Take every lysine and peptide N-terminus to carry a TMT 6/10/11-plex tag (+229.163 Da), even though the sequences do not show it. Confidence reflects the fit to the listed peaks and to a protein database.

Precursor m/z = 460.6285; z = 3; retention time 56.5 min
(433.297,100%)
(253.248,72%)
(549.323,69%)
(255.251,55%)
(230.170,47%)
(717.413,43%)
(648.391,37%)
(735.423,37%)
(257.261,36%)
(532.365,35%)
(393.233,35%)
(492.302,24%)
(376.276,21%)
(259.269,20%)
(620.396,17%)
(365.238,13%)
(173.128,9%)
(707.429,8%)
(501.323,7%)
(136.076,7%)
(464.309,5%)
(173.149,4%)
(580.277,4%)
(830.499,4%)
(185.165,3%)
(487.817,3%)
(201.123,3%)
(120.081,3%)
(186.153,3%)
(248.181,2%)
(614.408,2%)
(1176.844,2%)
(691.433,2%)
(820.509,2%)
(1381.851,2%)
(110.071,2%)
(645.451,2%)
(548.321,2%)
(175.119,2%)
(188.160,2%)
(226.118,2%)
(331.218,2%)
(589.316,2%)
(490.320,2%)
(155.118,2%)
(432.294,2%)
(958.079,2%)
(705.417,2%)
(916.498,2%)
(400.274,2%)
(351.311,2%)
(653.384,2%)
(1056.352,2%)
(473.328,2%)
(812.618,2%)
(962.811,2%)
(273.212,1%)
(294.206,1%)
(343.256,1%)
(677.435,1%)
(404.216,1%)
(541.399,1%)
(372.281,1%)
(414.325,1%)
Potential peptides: {"YVGVSLVGK": 0.99}
Molecular formula: C59[13C]8H112N12[15N]2O16
Calculated monoisotopic mass: 1378.8590 Da
Error: +3.4 ppm
Share of listed intensity explained: 66%
Species: Pisum sativum
Order not fixed by the main ion series: none
Assigned peaks: 376.276 [y1] | 433.297 [y2] | 532.365 [y3] | 645.451 [y4] | 393.233 [b1] | 492.302 [b2] | 549.323 [b3] | 648.391 [b4] | 735.423 [b5] | 717.413 [b5-H2O] | 830.499 [b6-H2O] | 365.238 [a1] | 464.309 [a2] | 620.396 [a4] | 707.429 [a5] | 173.128 [SL-CO internal] | 201.123 [SL internal] | 136.076 [Y immonium] | 230.170 [whole tag]

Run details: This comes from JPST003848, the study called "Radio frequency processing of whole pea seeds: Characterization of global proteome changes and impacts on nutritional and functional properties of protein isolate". The sample material stems from Lathyrus oleraceus subsp. oleraceus. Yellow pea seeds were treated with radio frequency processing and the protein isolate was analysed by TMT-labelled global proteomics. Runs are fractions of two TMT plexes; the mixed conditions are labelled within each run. Conditions of this sample: material: seed protein isolate. The enzyme used for digestion was trypsin. The mass spectrometer used for acquisition was Q Exactive.